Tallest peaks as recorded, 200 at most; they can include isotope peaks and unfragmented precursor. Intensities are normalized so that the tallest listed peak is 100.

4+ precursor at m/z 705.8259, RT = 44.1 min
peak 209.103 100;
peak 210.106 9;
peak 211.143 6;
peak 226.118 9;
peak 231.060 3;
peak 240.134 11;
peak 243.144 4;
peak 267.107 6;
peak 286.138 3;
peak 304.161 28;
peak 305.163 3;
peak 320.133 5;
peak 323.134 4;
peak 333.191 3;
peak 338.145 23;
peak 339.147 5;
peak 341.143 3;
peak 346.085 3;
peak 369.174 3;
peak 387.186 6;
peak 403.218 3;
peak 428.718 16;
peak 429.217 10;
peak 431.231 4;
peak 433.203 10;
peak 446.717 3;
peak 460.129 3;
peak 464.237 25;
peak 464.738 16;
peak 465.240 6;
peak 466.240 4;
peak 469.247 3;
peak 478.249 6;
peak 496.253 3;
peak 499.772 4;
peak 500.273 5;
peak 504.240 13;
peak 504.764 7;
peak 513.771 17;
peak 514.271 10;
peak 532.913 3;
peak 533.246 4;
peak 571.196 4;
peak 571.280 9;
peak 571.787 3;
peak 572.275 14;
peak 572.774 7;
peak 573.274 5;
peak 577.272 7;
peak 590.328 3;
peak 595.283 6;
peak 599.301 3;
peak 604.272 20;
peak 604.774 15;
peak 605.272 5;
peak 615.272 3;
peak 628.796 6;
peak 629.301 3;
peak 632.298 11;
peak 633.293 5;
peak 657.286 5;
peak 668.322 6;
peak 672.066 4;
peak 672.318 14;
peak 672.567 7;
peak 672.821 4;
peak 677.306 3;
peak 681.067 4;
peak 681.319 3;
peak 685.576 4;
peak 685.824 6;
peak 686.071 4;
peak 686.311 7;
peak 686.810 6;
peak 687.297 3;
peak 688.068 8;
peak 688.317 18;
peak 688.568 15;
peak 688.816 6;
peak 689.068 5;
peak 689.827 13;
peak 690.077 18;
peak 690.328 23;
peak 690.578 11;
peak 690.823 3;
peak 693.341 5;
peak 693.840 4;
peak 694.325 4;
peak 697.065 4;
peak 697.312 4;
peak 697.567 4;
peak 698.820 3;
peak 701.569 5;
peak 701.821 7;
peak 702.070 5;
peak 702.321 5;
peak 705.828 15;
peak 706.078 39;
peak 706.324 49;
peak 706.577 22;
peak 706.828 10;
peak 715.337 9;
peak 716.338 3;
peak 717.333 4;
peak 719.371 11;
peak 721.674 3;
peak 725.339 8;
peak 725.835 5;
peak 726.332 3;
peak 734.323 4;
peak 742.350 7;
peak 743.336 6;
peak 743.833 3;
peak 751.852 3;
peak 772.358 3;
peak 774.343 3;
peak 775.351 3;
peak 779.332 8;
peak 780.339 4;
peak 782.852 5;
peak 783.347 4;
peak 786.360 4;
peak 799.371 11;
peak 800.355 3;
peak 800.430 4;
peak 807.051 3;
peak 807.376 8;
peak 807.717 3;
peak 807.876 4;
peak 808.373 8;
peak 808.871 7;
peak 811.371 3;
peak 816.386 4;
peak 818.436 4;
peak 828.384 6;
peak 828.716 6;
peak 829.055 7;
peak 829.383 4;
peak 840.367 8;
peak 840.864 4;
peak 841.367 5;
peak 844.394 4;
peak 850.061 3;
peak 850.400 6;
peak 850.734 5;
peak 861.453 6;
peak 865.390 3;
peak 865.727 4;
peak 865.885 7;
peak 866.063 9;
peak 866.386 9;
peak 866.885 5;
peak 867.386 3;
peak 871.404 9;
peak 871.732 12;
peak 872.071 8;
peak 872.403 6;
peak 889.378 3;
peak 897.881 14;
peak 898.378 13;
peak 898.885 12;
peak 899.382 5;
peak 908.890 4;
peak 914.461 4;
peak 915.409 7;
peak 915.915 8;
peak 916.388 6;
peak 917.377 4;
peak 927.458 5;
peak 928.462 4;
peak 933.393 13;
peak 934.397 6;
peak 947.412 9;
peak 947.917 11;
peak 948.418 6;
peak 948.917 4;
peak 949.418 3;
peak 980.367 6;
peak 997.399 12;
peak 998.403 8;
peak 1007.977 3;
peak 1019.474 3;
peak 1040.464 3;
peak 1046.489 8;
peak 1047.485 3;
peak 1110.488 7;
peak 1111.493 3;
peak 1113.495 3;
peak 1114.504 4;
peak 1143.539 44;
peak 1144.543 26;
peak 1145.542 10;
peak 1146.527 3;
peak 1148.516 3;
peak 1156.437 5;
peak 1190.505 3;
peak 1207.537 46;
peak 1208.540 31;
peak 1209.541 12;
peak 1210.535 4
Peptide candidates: {"AHEKEFGKVDDDNKPIW[Dioxidation]M[Oxidation]QAEER": 0.90}
Chemical formula: C120H182N34O43S
Monoisotopic mass: 2819.2821 Da
Error: -2.7 ppm
Explained intensity: 77%
Backbone bonds with an ion: 20 of 22
Protein: Kinesin light chain (P46825)
Protein positions: 418-440
Measured neutral mass: 2819.274 Da
Fragment annotation: 209.10 [b2], 210.11 [b2 isotope], 211.14 [internal-PI], 231.06 [internal-DD], 243.14 [internal-NK], 267.11 [internal-HE], 304.16 [y2], 305.16 [y2 isotope], 320.13 [b3-H2O], 333.19 [internal-FGK], 338.15 [b3], 339.15 [b3 isotope], 346.09 [internal-DDD], 369.17 [internal-EKE-H2O], 387.19 [internal-EKE], 433.20 [y3], 460.13 [internal-DDDN], 464.24 [b8 2+], 464.74 [b8 2+ isotope], 465.24 [b8 2+ 2nd isotope], 504.24 [y4], 504.76 [b9-H2O 2+], 513.77 [b9 2+], 514.27 [b9 2+ isotope], 571.28 [b10 2+], 571.79 [b10 2+ isotope], 572.28 [y9-CH4SO 2+], 572.77 [y9-CH4SO 2+ isotope], 573.27 [y9-CH4SO 2+ 2nd isotope], 577.27 [b5-H2O], 595.28 [b5], 604.27 [y9 2+], 604.77 [y9 2+ isotope], 605.27 [y9 2+ 2nd isotope], 615.27 [y5-NH3], 628.80 [b11 2+], 629.30 [b11 2+ isotope], 632.30 [y5], 668.32 [y10 2+], 677.31 [b12-H2O 2+], 681.32 [b17 3+], 686.31 [b12 2+], 686.81 [b12 2+ isotope], 688.07 [y22 4+], 688.32 [y22 4+ isotope], 688.57 [y22 4+ 2nd isotope], 688.82 [y22 4+ 3rd isotope], 689.83 [parent-CH4SO 4+], 690.08 [parent-CH4SO 4+ isotope], 690.33 [parent-CH4SO 4+ 2nd isotope], 690.58 [parent-CH4SO 4+ 3rd isotope], 693.34 [y11-CH4SO 2+], 693.84 [y11-CH4SO 2+ isotope], 701.57 [parent-NH3 4+], 701.82 [parent-NH3 4+ isotope], 702.07 [parent-NH3 4+ 2nd isotope], 702.32 [parent-NH3 4+ 3rd isotope], 705.83 [parent 4+], 706.08 [parent 4+ isotope], 706.32 [parent 4+ 2nd isotope], 706.58 [parent 4+ 3rd isotope], 715.34 [y6-CH4SO], 716.34 [y6-CH4SO isotope], 725.34 [y11 2+], 725.84 [y11 2+ isotope], 726.33 [y11 2+ 2nd isotope], 734.32 [b13-H2O 2+], 742.35 [b6], 743.34 [b13 2+], 743.83 [b13 2+ isotope], 774.34 [y12-NH3 2+], 779.33 [y6], 780.34 [y6 isotope], 782.85 [y12 2+], 783.35 [y12 2+ isotope], 799.37 [b7], 807.38 [b14 2+], 807.88 [b14 2+ isotope], 808.37 [y13-CH4SO 2+], 808.87 [y13-CH4SO 2+ isotope], 828.38 [y20 3+], 828.72 [y20 3+ isotope], 829.06 [y20 3+ 2nd isotope], 829.38 [y20 3+ 3rd isotope], 840.37 [y13 2+], 840.86 [y13 2+ isotope], 841.37 [y13 2+ 2nd isotope], 865.89 [y14-CH4SO 2+], 866.39 [y14-CH4SO 2+ isotope], 866.89 [y14-CH4SO 2+ 2nd isotope], 867.39 [y14-CH4SO 2+ 3rd isotope], 871.40 [y21 3+], 871.73 [y21 3+ isotope], 872.07 [y21 3+ 2nd isotope], 872.40 [y21 3+ 3rd isotope], 897.88 [y14 2+], 898.38 [y14 2+ isotope], 898.89 [y14 2+ 2nd isotope], 899.38 [y14 2+ 3rd isotope], 915.41 [y15-CH4SO 2+], 915.92 [y15-CH4SO 2+ isotope], 927.46 [b8], 928.46 [b8 isotope], 947.41 [y15 2+], 947.92 [y15 2+ isotope], 948.42 [y15 2+ 2nd isotope], 948.92 [y15 2+ 3rd isotope], 980.37 [y7-NH3], 997.40 [y7], 998.40 [y7 isotope], 1046.49 [y8-CH4SO], 1047.49 [y8-CH4SO isotope], 1110.49 [y8], 1111.49 [y8 isotope], 1113.50 [y18 2+], 1143.54 [y9-CH4SO], 1144.54 [y9-CH4SO isotope], 1145.54 [y9-CH4SO 2nd isotope], 1190.51 [y9-NH3], 1207.54 [y9], 1208.54 [y9 isotope], 1209.54 [y9 2nd isotope], 1210.54 [y9 3rd isotope]

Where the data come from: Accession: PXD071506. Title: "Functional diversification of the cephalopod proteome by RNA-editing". The study covers Homo sapiens and Doryteuthis pealeii. Multi-protease digestion for abundance proteomics, phosphopeptide enrichment, and solvent-shift protein stability assays; LC-MS/MS on an Orbitrap Exploris 480. Protein digestion was performed with trypsin. Data were collected with HCD fragmentation on Orbitrap Exploris 480.